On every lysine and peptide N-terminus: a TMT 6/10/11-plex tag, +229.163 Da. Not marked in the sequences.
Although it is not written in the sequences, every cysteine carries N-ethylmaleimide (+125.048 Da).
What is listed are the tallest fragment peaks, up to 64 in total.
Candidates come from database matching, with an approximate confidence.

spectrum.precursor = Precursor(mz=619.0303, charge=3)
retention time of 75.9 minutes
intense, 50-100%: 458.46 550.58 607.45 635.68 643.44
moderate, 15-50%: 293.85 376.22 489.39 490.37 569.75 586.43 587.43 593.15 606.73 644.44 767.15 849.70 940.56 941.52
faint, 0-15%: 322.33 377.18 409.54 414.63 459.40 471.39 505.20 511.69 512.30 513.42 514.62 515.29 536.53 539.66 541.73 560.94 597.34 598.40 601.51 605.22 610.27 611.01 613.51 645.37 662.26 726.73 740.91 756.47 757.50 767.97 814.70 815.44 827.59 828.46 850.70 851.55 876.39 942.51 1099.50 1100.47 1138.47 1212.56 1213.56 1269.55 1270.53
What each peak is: 458.46 b4++, 635.68 b8++, 550.58 b6++, 643.44 y4, 586.43 y3, 606.73 b7++, 644.44 y4 M+1, 293.85 y3++, 376.22 y1, 940.56 y7, 489.39 y2, 514.62 b5++, 756.47 y5, 1099.50 b6, 827.59 y6, 377.18 y1 M+1, 1212.56 b7, 322.33 y4++, 1269.55 b8, 597.34 b2-NH3
ID: RCWDIALGPLK - 99%
Error: +5.3 ppm; Source protein: ER membrane protein complex subunit 4 (Emc4, Q9CZX9); Observed mass: 1854.069 Da; Stretches of unproven order: R1-D4

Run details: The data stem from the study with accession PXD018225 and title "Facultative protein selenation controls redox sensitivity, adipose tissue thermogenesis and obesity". The sample material stems from Mus musculus. The peptides come from proteins digested with trypsin. Precursors were fragmented using CID; instrument: LTQ Orbitrap Velos. Fragment masses are of low resolution, good to about 0.5 m/z.